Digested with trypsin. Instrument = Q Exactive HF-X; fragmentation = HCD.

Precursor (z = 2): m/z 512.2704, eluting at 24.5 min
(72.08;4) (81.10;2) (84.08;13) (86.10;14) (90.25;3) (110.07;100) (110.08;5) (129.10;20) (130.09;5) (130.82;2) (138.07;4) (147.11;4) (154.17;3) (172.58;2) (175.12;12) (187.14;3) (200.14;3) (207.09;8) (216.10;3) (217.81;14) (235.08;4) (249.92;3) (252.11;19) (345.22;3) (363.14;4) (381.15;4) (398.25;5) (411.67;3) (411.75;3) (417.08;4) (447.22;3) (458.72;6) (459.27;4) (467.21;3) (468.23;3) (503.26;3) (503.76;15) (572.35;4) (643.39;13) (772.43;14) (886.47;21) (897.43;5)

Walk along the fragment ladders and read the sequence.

Charge 2+ and m/z 512.2704 put the neutral mass of the precursor at 1022.526 Da.

y series, read from the C-terminus, starting from water plus a proton (19.018):
y1 175.12: +156.10 = R
y3 345.22: +170.10 = tentatively A + V, or G + L/I, order unknown
y4 459.27: +114.05 = N
y5 572.35: +113.08 = L/I
y6 643.39: +71.04 = A
y7 772.43: +129.04 = E
y8 886.47: +114.04 = N
Difference between MH+ and the last y ion: 137.06 = H

b series from the N-terminal end, starting value H+ (1.007):
b2 252.11: +251.10 = tentatively H + N, order unknown
b3 381.15: +129.04 = E

These singly charged ions give only part of the sequence: HNEALN[gap 170.10]R. L = Leu or Ile.

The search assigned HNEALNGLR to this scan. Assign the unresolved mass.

GL accounts for the 170.10 gap (calc. 170.106).
Peptide mass: 1022.526 Da (calculated).

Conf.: firm
What each peak is: y1 175.12, y3 345.22, y4 459.27, y5 572.35, y6 643.39, y7 772.43, y8 886.47, b2 252.11, b3 381.15, b2-NH3 235.08, b3-H2O 363.14, precursor-H2O^2+ 503.26, precursor-NH3^2+ 503.76, imm L/I 86.10, imm H 110.07